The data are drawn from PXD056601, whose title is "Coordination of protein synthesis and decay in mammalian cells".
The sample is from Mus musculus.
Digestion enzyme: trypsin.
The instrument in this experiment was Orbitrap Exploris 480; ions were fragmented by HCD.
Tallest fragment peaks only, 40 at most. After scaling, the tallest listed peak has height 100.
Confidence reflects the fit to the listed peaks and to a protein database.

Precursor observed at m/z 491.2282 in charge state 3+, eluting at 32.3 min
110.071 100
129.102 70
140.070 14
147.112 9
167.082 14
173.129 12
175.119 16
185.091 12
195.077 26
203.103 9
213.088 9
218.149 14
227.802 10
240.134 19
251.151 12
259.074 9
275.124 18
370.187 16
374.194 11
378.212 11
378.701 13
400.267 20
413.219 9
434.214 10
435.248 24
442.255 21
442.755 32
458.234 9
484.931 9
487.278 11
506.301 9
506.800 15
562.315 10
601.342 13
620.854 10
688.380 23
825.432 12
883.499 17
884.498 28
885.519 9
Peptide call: EM(ox)NQQHSGQIQR
Assignment confidence: good
Alternative assignments: none close
Calculated monoisotopic mass: 1470.6634 Da | Precursor mass error: -0.4 ppm | Share of listed intensity explained: 27% | Backbone bonds with an ion: 4 of 11 | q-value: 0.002 | Observed mass: 1470.663 Da
Annotated peaks:
- y1, 175.119
- y5, 601.342
- y6, 688.380
- y7, 825.432
- y7++, 413.219
- b2-CH4SO, 213.088
- b2-H2O, 259.074
- Imm-H, 110.071